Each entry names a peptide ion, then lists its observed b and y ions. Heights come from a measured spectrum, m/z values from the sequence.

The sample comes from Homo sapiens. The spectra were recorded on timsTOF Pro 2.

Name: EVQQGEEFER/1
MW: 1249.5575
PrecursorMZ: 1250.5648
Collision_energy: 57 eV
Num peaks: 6
451.230 100 y3
580.273 75 y4
766.337 55 y6
894.395 44 y7
947.411 62 b8
1076.453 35 b9

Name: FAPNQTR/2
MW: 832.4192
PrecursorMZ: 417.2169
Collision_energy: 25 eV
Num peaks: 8
219.113 9 b2
276.167 4 y2
404.225 10 y3
430.208 9 b4
518.268 50 y4
615.321 100 y5
659.315 6 b6
686.358 19 y6

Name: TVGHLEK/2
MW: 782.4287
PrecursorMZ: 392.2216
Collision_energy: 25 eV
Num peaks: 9
258.145 11 b3
276.155 8 y2
389.239 21 y3
395.204 7 b4
508.288 6 b5
526.298 9 y4
583.320 100 y5
637.330 9 b6
682.388 17 y6

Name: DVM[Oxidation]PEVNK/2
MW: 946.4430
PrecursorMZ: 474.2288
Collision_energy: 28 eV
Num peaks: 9
215.103 42 b2
261.156 41 y2
360.224 23 y3
362.138 42 b3
489.267 21 y4
586.320 100 y5
588.233 4 b5
733.355 52 y6
801.345 23 b7

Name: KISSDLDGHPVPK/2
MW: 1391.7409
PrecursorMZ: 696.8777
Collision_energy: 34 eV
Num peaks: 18
242.186 64 b2
244.166 100 y2
329.218 74 b3
440.287 84 y4
531.277 73 b5
634.367 54 y6
644.361 62 b6
749.394 31 y7
759.388 60 b7
816.410 47 b8
862.478 75 y8
953.469 57 b9
977.505 62 y9
1050.521 36 b10
1064.537 69 y10
1149.590 78 b11
1151.569 95 y11
1264.653 51 y12

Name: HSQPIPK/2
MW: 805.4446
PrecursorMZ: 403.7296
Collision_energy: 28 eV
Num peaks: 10
225.098 18 b2
244.166 78 y2
353.157 73 b3
357.250 9 y3
450.210 28 b4
454.302 10 y4
563.294 100 b5
582.361 7 y5
660.346 5 b6
669.393 12 y6

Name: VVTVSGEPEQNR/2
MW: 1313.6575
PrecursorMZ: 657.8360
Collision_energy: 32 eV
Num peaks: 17
300.192 34 b3
399.260 8 b4
417.220 16 y3
486.292 18 b5
543.314 21 b6
546.263 9 y4
643.316 62 y5
672.356 8 b7
772.358 12 y6
829.380 36 y7
898.452 3 b9
916.412 100 y8
1015.480 15 y9
1026.510 19 b10
1116.528 20 y10
1140.553 10 b11
1215.596 3 y11

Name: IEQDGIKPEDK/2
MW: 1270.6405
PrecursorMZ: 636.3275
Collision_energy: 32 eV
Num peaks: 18
243.134 20 b2
262.140 18 y2
371.193 15 b3
391.182 7 y3
486.219 22 b4
488.235 100 y4
543.241 9 b5
616.330 34 y5
656.325 27 b6
729.414 11 y6
784.420 16 b7
786.436 48 y7
881.473 7 b8
901.463 34 y8
1010.515 14 b9
1029.521 33 y9
1125.542 11 b10
1158.564 8 y10

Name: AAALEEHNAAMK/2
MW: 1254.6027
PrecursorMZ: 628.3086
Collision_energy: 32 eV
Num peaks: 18
214.119 69 b3
278.153 60 y2
327.203 81 b4
349.190 53 y3
456.245 38 b5
534.270 100 y5
585.288 61 b6
671.329 39 y6
722.347 51 b7
800.372 91 y7
836.390 75 b8
907.427 37 b9
929.415 60 y8
978.464 49 b10
1042.499 22 y9
1109.504 42 b11
1113.536 63 y10
1184.573 37 y11

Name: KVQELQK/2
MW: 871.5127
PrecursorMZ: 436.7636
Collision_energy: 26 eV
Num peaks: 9
275.171 34 y2
356.229 69 b3
388.255 47 y3
485.272 45 b4
517.298 25 y4
598.356 37 b5
645.357 100 y5
726.414 46 b6
744.425 86 y6

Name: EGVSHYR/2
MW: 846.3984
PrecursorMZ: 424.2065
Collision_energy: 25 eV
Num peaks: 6
286.140 42 b3
338.182 65 y2
475.241 64 y3
562.273 100 y4
661.342 52 y5
718.363 27 y6

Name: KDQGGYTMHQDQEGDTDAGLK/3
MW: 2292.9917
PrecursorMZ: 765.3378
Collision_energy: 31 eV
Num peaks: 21
388.255 67 y4
509.724 100 b9 2+
574.757 58 y11 2+
604.330 11 y6
631.267 90 b11 2+
638.786 76 y12 2+
695.296 71 b12 2+
719.357 54 y7
776.378 49 y8
845.842 54 b15 2+
881.382 46 b8
904.891 71 y16 2+
953.879 75 b17 2+
961.913 65 y18 2+
1017.908 72 b19 2+
1018.441 12 b9
1025.942 46 y19 2+
1074.450 27 b20 2+
1083.456 86 y20 2+
1148.507 53 y11
1276.565 58 y12

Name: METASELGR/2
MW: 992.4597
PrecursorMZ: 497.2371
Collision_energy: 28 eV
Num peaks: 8
261.090 35 b2
345.224 5 y3
362.138 38 b3
474.267 44 y4
561.299 33 y5
632.336 24 y6
733.384 100 y7
862.427 45 y8

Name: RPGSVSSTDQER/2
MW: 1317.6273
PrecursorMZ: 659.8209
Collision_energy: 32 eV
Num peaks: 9
432.220 55 y3
497.283 95 b5
671.347 11 b7
735.327 100 y6
822.359 26 y7
887.422 65 b9
1065.481 52 y10
1144.523 33 b11
1162.533 90 y11